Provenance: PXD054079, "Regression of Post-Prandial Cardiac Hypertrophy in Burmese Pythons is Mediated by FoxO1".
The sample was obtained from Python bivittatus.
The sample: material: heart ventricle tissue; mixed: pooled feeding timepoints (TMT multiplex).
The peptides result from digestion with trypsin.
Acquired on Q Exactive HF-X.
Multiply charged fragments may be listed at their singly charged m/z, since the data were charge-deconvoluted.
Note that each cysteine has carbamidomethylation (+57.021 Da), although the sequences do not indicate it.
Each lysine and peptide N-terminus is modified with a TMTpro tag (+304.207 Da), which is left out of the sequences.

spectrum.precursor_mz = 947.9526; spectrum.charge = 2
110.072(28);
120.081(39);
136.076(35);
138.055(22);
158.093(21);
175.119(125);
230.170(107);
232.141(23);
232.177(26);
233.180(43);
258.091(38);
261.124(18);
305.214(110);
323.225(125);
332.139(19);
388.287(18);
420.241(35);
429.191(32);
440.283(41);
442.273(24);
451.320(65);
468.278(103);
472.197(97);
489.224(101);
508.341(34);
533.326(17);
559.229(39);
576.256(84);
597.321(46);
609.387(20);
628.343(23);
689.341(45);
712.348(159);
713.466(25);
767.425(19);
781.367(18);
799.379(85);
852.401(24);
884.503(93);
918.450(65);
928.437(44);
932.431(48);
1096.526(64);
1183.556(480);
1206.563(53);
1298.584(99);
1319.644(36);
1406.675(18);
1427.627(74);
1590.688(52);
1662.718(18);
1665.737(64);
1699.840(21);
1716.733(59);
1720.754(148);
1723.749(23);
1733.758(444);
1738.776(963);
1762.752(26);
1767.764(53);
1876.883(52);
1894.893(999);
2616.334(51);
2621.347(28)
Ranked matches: {"YEDSFPYLSPCGR": "very strong"}
Matched intensity: 52%
Protein's organism: Python bivittatus
Fragment annotation:
| m/z | ion |
|---|---|
| 175.119 | y1 |
| 232.141 | y2 |
| 489.224 | y4 |
| 576.256 | y5 |
| 689.341 | y6 |
| 852.401 | y7 |
| 1096.526 | y9 |
| 1183.556 | y10 |
| 1298.584 | y11 |
| 1427.627 | y12 |
| 468.278 | b1 |
| 597.321 | b2 |
| 712.348 | b3 |
| 799.379 | b4 |
| 1206.563 | b7 |
| 1319.644 | b8 |
| 1406.675 | b9 |
| 158.093 | y1-NH3 |
| 472.197 | y4-NH3 |
| 559.229 | y5-NH3 |
| 932.431 | y8-NH3 |
| 781.367 | b4-H2O |
| 928.437 | b5-H2O |
| 440.283 | a1 |
| 1894.893 | parent |
| 120.081 | immonium F |
| 136.076 | immonium Y |
| 305.214 | tag ion |